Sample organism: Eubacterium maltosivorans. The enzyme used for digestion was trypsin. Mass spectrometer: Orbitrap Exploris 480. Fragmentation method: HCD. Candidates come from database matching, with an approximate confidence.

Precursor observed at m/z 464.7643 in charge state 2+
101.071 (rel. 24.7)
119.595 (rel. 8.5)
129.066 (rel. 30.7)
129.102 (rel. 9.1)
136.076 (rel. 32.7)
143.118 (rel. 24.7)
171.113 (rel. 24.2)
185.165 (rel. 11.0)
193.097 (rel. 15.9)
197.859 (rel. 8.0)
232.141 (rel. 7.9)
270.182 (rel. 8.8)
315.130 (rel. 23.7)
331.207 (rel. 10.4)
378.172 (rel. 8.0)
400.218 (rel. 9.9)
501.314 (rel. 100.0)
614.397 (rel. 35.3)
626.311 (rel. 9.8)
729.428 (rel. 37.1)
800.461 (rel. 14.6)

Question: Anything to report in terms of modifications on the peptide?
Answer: No.

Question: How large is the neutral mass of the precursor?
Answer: It comes to 927.514 Da, via (m/z − 1.00728) × 2.

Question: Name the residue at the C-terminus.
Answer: That is arginine (R).

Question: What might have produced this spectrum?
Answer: GAADIGIVGR 0.99

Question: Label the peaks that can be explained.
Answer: 501.314 y5, 729.428 y7, 614.397 y6, 129.066 b2, 143.118 int IG-CO, 101.071 a2, 171.113 int IG, 315.130 b4, 800.461 y8, 331.207 y3, 270.182 int GIV, 232.141 y2

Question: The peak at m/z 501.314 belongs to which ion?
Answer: Ion y5 is the peak at m/z 501.314: the last 5 residues (GIVGR), charge 1+.

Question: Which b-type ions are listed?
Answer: b2 and b4.